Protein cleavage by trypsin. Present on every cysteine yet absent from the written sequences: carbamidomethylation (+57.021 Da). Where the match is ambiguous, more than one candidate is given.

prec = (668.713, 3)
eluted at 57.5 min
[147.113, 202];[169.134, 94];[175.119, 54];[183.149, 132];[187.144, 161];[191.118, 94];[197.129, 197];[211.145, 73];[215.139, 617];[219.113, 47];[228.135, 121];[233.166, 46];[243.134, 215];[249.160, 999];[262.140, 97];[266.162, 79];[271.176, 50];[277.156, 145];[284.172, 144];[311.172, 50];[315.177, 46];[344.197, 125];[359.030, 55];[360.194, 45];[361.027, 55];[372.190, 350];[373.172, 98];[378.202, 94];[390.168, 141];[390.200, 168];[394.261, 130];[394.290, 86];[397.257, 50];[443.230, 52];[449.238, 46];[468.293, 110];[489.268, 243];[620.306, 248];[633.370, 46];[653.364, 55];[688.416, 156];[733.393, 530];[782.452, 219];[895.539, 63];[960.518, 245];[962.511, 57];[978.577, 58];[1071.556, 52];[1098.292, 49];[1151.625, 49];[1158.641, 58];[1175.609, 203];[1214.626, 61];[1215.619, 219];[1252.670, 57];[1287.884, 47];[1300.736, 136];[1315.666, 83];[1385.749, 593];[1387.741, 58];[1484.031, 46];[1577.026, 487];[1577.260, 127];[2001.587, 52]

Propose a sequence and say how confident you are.
YITLKPISQGGILMVQDK
Match confidence: secure

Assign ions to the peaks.
y1 147.113 | y2 262.140 | y3 390.200 | y4 489.268 | y5 620.306 | y6 733.393 | y9 960.518 | y11 1175.609 | y13 1385.749 | b2 277.156 | b3 378.202 | y3-H2O 372.190 | y3-NH3 373.172 | y10-NH3 1071.556 | b3-H2O 360.194 | a2 249.160 | internal-PI-CO 183.149 | internal-IT-CO 187.144 | internal-IT-H2O 197.129 | internal-PI 211.145 | internal-IT 215.139 | internal-VQ 228.135
Apparently also in the isolation window: ELFAAGVTGDM(+15.99)LNSLALHK (3+), giving b2 243.134 | y2 284.172 | y3 397.257 | y4 468.293 | y7 782.452 | y8 895.539 | y11 1214.626 | y12 1315.666